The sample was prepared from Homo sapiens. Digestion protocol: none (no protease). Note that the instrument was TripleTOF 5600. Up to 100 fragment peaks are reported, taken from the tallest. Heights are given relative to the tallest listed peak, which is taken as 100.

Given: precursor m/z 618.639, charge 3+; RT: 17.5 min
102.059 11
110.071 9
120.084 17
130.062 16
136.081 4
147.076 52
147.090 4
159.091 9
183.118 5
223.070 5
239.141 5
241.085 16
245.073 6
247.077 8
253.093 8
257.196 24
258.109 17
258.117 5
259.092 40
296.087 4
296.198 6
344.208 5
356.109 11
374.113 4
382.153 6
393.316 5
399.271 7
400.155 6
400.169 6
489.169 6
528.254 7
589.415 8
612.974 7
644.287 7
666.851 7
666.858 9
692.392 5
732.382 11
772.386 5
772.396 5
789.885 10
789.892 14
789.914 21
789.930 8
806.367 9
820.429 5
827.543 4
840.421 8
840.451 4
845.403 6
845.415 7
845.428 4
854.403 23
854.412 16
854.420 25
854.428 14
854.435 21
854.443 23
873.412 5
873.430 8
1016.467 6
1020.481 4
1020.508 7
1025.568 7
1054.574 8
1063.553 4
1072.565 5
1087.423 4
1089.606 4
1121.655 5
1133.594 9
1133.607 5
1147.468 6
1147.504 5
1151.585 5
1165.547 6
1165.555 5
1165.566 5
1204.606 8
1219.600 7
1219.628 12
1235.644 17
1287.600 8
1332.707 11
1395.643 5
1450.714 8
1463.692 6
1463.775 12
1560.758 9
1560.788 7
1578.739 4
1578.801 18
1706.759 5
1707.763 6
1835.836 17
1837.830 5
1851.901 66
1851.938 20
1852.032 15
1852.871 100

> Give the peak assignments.
y1 +Q (147.076), b6 (692.392), b9 +KDH (1072.565), b10 +F (1219.628), b11 +L (1332.707), b11++ (666.858), b12 +M (1463.775), b12++ (732.382), b13 +D (1578.801), b13++ (789.892), b14++ +E (854.412), y2-H2O (258.109), y2-NH3 (259.092), y3-NH3 (374.113), y14-H2O (1707.763), y14-H2O++ (854.403), b3-NH3 (296.198), b13-H2O (1560.758), b14-H2O++ (845.415), int KDHF (528.254), H immonium (110.071)

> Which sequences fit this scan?
1. KALTFMKDHFLMDEQ, near certain, 99%